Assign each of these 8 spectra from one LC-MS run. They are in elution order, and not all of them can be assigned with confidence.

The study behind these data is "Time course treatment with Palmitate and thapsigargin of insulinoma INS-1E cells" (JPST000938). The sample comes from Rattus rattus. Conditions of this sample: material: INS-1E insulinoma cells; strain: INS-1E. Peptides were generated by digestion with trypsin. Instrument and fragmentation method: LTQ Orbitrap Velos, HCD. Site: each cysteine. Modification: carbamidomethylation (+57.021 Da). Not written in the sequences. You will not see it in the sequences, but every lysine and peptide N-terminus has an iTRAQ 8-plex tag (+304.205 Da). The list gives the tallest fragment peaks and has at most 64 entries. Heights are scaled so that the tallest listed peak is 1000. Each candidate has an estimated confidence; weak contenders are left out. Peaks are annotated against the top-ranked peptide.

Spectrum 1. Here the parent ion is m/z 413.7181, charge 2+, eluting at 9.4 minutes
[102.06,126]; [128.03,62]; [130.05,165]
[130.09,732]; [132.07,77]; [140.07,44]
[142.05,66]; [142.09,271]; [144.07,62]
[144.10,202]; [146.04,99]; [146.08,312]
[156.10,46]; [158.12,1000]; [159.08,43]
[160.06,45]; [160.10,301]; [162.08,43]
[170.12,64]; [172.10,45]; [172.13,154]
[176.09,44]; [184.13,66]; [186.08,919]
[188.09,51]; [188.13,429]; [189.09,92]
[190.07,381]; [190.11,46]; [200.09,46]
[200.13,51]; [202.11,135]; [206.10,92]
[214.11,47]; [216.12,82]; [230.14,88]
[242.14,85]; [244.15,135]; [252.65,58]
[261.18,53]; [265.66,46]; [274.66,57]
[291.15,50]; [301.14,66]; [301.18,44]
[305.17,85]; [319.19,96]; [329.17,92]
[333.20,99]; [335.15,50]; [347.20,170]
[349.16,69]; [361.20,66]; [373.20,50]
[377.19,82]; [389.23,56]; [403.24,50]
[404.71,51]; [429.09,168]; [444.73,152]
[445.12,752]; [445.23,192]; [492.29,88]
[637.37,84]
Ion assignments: no ion series assigned
Peptide: no peptide assigned

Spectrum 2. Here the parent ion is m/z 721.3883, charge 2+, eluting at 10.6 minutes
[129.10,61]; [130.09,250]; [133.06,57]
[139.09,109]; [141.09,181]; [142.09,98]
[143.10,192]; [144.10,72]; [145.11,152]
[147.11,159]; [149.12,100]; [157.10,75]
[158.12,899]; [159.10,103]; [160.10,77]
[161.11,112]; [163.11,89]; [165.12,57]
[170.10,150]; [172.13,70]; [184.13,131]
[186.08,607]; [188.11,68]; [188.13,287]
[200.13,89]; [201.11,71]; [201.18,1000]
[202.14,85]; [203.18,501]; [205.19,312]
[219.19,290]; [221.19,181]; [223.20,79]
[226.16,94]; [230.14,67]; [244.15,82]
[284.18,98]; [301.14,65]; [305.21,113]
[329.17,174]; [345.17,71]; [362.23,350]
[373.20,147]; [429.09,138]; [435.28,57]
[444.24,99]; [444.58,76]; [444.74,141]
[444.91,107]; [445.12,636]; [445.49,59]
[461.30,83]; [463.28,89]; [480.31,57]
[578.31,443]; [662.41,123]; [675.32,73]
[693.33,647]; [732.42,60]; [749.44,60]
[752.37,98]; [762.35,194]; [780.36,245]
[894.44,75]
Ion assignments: no ion series assigned
Peptide: no reliable match

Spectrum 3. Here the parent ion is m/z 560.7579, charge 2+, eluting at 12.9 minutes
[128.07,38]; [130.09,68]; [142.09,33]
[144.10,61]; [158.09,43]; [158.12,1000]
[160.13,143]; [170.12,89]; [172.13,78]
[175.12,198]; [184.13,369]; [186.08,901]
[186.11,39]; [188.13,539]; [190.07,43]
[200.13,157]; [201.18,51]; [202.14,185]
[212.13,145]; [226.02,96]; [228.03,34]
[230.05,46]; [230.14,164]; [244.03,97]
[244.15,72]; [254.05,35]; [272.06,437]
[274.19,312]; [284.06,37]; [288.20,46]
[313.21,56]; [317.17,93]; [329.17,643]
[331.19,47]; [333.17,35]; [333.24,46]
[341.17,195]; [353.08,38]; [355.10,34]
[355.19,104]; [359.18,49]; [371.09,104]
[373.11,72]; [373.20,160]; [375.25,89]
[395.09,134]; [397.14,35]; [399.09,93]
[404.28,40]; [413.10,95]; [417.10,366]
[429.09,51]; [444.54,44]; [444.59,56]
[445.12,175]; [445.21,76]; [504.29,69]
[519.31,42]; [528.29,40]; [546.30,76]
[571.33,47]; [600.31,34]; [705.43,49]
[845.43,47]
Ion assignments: no ion series assigned
Peptide: no confident match

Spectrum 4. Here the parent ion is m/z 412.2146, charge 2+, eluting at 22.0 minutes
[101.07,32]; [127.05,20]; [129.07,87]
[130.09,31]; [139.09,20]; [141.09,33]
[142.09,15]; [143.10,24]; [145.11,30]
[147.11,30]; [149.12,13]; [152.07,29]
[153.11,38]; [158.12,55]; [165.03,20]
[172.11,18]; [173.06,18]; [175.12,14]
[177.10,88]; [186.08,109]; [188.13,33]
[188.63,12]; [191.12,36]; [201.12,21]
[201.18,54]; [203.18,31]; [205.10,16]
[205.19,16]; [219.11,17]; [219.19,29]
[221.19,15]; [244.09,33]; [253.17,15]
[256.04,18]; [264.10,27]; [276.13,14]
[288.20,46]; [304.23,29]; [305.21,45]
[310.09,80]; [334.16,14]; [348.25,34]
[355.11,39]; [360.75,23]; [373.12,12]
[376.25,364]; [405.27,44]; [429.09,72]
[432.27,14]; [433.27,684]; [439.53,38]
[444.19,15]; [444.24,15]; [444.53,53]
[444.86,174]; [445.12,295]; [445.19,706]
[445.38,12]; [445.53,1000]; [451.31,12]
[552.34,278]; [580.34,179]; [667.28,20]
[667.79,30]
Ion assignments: no ion series assigned
Peptide: unassigned

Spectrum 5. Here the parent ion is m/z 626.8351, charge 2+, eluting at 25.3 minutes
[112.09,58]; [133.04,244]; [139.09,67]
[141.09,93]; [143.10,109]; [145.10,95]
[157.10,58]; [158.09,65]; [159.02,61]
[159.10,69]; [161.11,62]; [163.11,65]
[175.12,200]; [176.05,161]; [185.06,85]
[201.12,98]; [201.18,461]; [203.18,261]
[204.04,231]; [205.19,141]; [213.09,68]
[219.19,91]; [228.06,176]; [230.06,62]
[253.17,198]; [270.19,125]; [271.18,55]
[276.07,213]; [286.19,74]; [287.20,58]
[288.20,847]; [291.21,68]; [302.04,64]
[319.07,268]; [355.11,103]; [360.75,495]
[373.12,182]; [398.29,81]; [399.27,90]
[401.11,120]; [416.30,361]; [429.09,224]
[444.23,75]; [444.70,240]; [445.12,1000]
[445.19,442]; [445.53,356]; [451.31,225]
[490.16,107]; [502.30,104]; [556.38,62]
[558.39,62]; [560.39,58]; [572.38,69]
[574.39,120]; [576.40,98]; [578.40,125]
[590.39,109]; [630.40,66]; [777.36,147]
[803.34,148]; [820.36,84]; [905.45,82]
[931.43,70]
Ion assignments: no ion series assigned
Peptide: unknown

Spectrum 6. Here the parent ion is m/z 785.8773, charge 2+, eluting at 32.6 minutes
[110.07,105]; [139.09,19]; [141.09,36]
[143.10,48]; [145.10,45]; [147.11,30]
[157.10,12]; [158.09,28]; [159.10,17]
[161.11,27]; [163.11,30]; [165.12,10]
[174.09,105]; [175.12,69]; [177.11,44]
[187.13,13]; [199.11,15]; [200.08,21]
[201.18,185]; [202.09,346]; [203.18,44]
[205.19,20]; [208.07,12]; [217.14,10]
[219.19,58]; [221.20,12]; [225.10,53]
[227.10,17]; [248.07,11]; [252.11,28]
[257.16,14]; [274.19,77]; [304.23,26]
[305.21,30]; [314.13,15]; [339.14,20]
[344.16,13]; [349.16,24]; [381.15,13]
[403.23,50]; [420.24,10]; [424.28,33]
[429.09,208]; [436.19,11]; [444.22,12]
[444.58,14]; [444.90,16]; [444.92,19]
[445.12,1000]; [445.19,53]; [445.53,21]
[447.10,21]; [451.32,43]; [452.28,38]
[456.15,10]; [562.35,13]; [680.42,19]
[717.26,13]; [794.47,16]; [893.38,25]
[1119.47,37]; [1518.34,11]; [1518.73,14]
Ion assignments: y1 175.12; y2 274.19; y3 403.23; y7 893.38; y9 1119.47; b1 452.28; y1-NH3 158.09; y2-NH3 257.16; a1 424.28; intact tag 305.21
Peptide: FPESCQDEVR
Match probability: 90%
Molecular formula: C59[13C]7H103N18[15N]O23S
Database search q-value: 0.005

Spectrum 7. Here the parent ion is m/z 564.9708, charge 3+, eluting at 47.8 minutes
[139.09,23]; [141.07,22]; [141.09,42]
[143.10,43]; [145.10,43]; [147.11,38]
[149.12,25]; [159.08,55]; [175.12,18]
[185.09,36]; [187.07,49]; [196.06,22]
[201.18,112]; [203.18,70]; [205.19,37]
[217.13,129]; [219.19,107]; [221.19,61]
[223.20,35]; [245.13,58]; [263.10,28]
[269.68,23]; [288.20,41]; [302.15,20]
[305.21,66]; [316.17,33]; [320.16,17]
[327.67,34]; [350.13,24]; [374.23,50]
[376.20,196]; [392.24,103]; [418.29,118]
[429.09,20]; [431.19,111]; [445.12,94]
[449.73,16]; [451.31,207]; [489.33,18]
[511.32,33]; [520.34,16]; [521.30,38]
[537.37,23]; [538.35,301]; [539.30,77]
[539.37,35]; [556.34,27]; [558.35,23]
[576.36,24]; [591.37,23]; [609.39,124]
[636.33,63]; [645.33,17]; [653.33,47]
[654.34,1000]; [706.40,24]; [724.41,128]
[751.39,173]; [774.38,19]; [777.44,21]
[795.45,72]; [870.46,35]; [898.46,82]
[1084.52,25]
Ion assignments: no ion series assigned
Peptide: no reliable match

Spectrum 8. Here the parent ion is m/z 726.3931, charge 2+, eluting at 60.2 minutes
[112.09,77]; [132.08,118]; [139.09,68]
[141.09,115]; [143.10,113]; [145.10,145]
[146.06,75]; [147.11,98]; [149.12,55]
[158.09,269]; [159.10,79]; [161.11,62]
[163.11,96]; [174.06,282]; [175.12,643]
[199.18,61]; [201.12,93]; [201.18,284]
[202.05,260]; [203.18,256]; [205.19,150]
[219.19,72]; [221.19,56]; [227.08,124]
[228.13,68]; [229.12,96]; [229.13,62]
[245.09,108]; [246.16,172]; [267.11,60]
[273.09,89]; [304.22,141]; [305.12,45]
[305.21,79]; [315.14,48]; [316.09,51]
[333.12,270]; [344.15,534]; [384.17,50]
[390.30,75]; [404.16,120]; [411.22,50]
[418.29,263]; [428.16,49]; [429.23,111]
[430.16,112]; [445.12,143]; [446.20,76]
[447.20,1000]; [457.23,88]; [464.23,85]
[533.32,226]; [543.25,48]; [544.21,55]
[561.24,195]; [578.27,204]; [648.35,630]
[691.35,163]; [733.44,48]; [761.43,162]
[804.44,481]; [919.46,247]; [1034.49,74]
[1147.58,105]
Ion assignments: y1 175.12; y8 919.46; y9 1034.49; b1 418.29; b2 533.32; b4 733.44; y1-NH3 158.09; a1 390.30; imm. R-NH3 112.09; intact tag 305.21
Peptide: LDSLVSGWDR
Match probability: 85%
Other possibilities: other (prob. 15%)
Molecular formula: C57[13C]7H102N17[15N]O20